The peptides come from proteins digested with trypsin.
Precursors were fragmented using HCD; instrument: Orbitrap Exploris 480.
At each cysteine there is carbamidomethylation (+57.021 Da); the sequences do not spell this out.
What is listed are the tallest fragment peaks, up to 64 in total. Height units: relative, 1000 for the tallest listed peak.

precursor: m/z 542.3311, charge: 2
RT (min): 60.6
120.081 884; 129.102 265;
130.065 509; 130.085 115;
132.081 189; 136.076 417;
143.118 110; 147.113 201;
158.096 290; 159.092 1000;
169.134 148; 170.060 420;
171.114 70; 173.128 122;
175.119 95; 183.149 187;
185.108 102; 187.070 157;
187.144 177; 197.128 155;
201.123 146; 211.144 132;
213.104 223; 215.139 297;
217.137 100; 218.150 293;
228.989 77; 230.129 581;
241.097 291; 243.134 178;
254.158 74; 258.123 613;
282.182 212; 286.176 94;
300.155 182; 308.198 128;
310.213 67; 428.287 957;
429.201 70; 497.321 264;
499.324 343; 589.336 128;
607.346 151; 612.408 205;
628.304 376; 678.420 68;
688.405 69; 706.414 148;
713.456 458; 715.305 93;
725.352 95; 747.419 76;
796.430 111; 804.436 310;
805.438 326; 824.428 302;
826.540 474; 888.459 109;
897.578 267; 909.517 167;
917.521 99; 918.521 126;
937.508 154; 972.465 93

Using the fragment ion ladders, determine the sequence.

The precursor appears at m/z 542.3311 with charge 2+; its neutral mass is 1082.648 Da.

y series, C-terminal end first, starting from the mass of water plus a proton (19.018):
y1 147.113: +128.095 = K
y2 218.150: +71.037 = A
y4 428.287: +210.137 = a gap (could be L/I + P, in either order)
y5 499.324: +71.037 = A
y6 612.408: +113.084 = L/I
y7 713.456: +101.048 = T
y8 826.540: +113.084 = L/I
y9 897.578: +71.038 = A
From the final y ion to the full peptide (MH+): 186.08 = W

These steps get as far as WALTLA(210.137 Da)AK, leaving the gaps open. L is written for L/I.

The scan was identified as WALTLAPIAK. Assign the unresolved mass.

PI weighs 210.137, for the gap of 210.137.
Calculated mass 1082.649 Da; observed 1082.648 Da.

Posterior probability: 99%
Assignments: 159.09 is W immonium, 428.29 is y4, 258.12 is b2, 230.13 is a2, 826.54 is y8, 713.46 is y7, 499.32 is y5, 218.15 is y2, 897.58 is y9, 129.10 is y1-H2O, 282.18 is int LAP, 612.41 is y6, 147.11 is y1, 201.12 is y2-NH3, 130.09 is y1-NH3, 286.18 is int ALT